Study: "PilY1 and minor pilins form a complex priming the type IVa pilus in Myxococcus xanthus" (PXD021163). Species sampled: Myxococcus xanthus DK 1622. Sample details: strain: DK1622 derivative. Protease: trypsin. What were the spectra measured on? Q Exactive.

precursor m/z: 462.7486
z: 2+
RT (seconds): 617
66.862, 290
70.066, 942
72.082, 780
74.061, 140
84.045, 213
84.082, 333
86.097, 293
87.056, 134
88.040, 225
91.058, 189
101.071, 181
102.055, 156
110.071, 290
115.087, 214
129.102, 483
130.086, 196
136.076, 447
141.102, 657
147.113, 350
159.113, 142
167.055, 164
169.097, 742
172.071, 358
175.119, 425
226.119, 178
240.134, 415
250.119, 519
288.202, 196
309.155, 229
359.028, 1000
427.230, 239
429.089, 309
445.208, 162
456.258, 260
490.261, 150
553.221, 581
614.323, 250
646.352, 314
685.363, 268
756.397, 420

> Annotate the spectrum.
ion	m/z
y1 +R	175.12
y4 +PSP	456.26
y6 +SA	614.32
y7 +A	685.36
y8 +A	756.40
y9(2+) +P	427.23
b2 +AP	169.10
b3 +A	240.13
a2	141.10
Imm-P	70.07

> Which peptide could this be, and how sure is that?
{"APAASAPSPR": "near certain, 99%"}

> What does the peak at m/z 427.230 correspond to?
m/z: 427.230 | Ion: y9(2+) | Description: the last 9 residues (PAASAPSPR), charge 2+

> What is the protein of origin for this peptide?
Cytochrome c family protein (MXAN_1611, Q1DBW0), residues 27 to 36.